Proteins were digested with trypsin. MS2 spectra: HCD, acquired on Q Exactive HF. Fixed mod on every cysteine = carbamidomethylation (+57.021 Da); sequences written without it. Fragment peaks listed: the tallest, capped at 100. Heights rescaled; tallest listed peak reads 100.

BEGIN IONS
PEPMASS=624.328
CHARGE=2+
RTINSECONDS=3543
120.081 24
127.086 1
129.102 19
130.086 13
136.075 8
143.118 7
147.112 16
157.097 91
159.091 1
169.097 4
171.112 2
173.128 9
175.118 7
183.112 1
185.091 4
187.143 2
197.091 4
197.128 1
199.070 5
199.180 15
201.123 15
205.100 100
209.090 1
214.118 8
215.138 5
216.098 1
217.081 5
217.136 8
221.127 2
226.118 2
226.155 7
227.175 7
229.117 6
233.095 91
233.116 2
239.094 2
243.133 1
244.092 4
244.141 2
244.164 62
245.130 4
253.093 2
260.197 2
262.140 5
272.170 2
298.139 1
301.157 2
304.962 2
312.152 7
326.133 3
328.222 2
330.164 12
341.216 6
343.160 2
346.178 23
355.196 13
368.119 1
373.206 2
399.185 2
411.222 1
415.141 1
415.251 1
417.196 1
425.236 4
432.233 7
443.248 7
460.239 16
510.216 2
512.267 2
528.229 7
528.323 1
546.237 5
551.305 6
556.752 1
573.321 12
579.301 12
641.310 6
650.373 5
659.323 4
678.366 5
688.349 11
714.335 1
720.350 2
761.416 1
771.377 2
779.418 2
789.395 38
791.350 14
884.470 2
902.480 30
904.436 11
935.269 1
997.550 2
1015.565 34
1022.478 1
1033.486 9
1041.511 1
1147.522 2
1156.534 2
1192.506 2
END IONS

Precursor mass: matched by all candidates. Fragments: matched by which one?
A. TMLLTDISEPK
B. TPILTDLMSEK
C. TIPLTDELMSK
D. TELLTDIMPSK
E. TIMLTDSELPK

Which one? A, TMLLTDISEPK.

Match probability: 99%
Marked peaks: y1-H2O (129.102) | y1-NH3 (130.086) | y1 (147.112) | int IS-CO (173.128) | int IS-H2O (183.112) | int LT-CO (187.143) | int LT-H2O (197.128) | int TD-H2O (199.070) | int LL-CO (199.180) | int IS (201.123) | a2 (205.100) | int LT (215.138) | int TD (217.081) | int ML-CO (217.136) | y2-H2O (226.155) | int LL (227.175) | int DI (229.117) | b2 (233.095) | y2 (244.164) | int ML (245.130) | int LTD-H2O (312.152) | int LLT (328.222) | int LTD (330.164) | b3 (346.178) | y3-H2O (355.196) | y3 (373.206) | int TDIS (417.196) | int LLTD (443.248) | y4 (460.239) | y5 (573.321) | y6 (688.349) | y7 (789.395) | y8-H2O (884.470) | y8 (902.480) | y9-H2O (997.550) | y9 (1015.565)